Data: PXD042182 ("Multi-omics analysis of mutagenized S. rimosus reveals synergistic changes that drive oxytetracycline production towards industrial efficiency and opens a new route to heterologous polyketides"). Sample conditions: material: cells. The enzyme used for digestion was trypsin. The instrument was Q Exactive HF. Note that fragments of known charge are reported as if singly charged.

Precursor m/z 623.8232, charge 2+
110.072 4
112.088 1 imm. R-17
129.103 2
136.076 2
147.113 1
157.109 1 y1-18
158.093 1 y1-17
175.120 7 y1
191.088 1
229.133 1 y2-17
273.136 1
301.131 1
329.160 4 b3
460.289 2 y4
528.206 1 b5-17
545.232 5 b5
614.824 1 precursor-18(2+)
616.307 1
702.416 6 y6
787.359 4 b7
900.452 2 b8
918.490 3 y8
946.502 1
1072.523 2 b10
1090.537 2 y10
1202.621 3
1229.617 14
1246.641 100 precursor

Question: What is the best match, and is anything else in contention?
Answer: RGDTDIELTAR, 99%

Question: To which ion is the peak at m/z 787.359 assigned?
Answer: What appears at m/z 787.359 is b7, namely the first 7 residues (RGDTDIE), charge 1+.